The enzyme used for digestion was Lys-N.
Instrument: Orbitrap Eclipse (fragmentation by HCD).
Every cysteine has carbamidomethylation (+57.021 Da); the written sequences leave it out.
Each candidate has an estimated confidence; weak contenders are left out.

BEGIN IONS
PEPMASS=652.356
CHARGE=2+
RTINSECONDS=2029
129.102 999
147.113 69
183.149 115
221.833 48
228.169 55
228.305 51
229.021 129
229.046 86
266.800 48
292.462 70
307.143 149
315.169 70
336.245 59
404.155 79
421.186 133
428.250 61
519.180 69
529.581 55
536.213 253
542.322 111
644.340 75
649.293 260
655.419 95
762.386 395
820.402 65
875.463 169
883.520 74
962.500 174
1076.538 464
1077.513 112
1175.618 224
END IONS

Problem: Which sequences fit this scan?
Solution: KVNSIIIDNCK
Est. probability: 99%

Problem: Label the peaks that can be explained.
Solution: y(1)-H2O at 129.102, y(1) at 147.113, b(2) at 228.169, y(2) at 307.143, y(3)-NH3 at 404.155, y(3) at 421.186, internal NSII at 428.250, y(4)-NH3 at 519.180, y(4) at 536.213, b(5) at 542.322, y(5) at 649.293, b(6) at 655.419, y(6) at 762.386, y(7) at 875.463, b(8) at 883.520, y(8) at 962.500, y(9) at 1076.538, y(10) at 1175.618